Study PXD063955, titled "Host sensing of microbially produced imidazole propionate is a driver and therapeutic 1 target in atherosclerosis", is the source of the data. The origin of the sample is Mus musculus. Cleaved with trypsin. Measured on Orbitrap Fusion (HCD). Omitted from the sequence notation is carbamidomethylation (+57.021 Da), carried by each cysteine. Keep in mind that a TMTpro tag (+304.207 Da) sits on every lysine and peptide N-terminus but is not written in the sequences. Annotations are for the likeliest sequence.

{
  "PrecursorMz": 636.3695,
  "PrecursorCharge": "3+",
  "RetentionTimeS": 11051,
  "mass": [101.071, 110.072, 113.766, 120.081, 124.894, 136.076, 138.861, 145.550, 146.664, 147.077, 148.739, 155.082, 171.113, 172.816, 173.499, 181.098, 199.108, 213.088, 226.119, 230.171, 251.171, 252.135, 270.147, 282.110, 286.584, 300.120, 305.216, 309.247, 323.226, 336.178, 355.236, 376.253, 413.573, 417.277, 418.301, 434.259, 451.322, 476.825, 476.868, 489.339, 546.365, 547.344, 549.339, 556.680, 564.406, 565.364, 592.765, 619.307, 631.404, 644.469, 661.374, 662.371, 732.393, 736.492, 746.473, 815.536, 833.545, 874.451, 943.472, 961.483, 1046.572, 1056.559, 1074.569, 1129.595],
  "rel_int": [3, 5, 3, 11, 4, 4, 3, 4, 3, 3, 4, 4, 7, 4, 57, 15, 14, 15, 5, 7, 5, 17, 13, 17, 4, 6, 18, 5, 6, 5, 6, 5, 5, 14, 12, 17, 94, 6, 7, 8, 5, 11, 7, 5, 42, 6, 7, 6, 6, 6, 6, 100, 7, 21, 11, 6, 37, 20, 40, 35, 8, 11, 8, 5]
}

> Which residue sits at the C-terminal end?
Lysine, symbol K.

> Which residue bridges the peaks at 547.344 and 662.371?
Observed difference: 115.027. Matching residue: aspartate (D). Residue mass: 115.027.

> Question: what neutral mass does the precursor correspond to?
Neutral mass: 1906.087 Da; formula: (m/z − 1.00728) × 3.

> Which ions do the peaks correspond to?
| m/z | ion |
|---|---|
| 451.322 | y1 +K |
| 564.406 | y2 +I |
| 736.492 | y4 +TA |
| 833.545 | y5 +P |
| 417.277 | y5 2+ |
| 434.259 | b1 +E |
| 547.344 | b2 +I |
| 662.371 | b3 +D |
| 874.451 | b5 +PD |
| 961.483 | b6 +S |
| 1074.569 | b7 +I |
| 815.536 | y5-H2O |
| 943.472 | b6-H2O |
| 1056.559 | b7-H2O |
| 1046.572 | a7 |
| 171.113 | PT-CO internal |
| 181.098 | PT-H2O internal |
| 199.108 | PT internal |
| 213.088 | DP internal |
| 252.135 | PTA-H2O internal |
| 270.147 | PTA internal |
| 282.110 | PDS-H2O internal |
| 300.120 | PDS internal |
| 305.216 | intact tag |

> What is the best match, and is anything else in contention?
EIDPDSIPTAIK [confident, 99%]

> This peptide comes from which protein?
Serine/Arginine-related protein 53 (Rsrc1, Q9DBU6), residues 282 to 293.

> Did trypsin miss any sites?
No, none.

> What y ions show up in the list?
y1, y2, y4 and y5.

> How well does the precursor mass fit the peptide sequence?
Theoretical m/z 636.3709; mass error -2.2 ppm.